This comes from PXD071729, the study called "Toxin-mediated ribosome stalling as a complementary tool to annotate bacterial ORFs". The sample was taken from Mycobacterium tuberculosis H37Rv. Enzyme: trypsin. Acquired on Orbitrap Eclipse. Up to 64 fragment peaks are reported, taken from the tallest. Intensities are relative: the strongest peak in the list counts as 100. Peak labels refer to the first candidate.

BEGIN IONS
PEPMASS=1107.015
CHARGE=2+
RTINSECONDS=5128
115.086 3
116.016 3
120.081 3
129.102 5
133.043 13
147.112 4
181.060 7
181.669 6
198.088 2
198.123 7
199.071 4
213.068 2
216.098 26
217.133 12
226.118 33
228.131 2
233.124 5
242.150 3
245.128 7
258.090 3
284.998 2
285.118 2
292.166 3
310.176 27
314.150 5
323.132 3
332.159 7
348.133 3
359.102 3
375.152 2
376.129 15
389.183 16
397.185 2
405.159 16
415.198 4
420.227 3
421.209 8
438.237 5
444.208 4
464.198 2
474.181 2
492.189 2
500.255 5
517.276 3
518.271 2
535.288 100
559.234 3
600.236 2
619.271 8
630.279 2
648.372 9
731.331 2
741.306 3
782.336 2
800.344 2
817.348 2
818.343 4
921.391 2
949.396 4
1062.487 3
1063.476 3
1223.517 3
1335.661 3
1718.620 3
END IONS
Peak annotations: y1 = 147.11; y2 = 310.18; y3 = 438.24; y4 = 535.29; y5 = 648.37; b2 = 216.10; b3 = 376.13; y1-H2O = 129.10; y2-H2O = 292.17; y3-H2O = 420.23; y3-NH3 = 421.21; y4-H2O = 517.28; b2-H2O = 198.09; b2-NH3 = 199.07; b3-NH3 = 359.10; a3 = 348.13; internal PQ-CO = 198.12; internal PF-CO = 217.13; internal PQ = 226.12; internal LQ = 242.15; internal PF = 245.13; internal C(cam)P = 258.09; internal PFS-H2O = 314.15; internal PFS = 332.16; internal STAD = 375.15; internal PQY = 389.18; internal C(cam)PF = 405.16; internal SENL = 444.21; internal C(cam)PFS = 492.19; internal PFSTAD = 619.27; Imm-F = 120.08; Imm-C(cam) = 133.04
Best match: SQC(cam)PFSTADSENLQIPQYK (strong)
Modified residues: carbamidomethylation on C3; Molecular formula: C95H145N25O34S; Theoretical neutral mass: 2212.0106 Da; Share of listed intensity explained: 78%; Bonds covered: 7 of 18; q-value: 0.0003; Protein: Possible conserved exported protein (Rv0309, O07236); Location: 143-161; Organism: Mycobacterium tuberculosis; Neutral mass: 2212.015 Da; Order not shown by the fragments: S1-Q2, P4-Q14